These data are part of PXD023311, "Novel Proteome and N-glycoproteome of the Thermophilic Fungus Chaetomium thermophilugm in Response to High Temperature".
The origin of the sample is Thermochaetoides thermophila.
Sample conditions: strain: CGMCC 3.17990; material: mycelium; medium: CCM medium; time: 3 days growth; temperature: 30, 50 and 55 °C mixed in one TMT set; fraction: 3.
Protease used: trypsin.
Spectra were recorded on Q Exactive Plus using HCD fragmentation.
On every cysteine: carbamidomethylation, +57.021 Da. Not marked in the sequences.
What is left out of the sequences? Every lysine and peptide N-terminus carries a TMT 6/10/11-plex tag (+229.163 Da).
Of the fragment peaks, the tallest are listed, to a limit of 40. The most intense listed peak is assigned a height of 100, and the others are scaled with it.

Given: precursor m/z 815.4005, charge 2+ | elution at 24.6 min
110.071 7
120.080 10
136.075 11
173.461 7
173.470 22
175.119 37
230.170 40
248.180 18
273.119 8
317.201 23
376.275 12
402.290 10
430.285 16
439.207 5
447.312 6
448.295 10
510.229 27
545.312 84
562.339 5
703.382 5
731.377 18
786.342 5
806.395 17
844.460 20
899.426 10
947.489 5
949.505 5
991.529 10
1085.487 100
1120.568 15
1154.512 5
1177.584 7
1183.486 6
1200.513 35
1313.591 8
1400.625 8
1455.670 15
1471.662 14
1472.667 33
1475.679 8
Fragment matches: y9 at 1085.487, b3 at 545.312, tag ion at 230.170, y1 at 175.119, y10 at 1200.513, y4 at 510.229, b1 at 317.201, b6 at 844.460, b5 at 731.377, precursor-H2O^2 at 806.395, b2 at 430.285, b8 at 1120.568, b11 at 1455.670, imm Y at 136.075, b7 at 991.529, a2 at 402.290, imm F at 120.080, y7 at 899.426, y11 at 1313.591, y2-NH3 at 273.119, b9 at 1177.584, y10-NH3 at 1183.486, a5 at 703.382, y6 at 786.342
Potential peptides: {"SIDGEIFEGYDR": "high"}
Modified residues: only the fixed ones; Share of listed intensity explained: 76%; Backbone bonds with an ion: 9 of 11; From protein: Catalase-peroxidase (katG, G0SFS6); Species: Chaetomium thermophilum; Observed mass: 1628.786 Da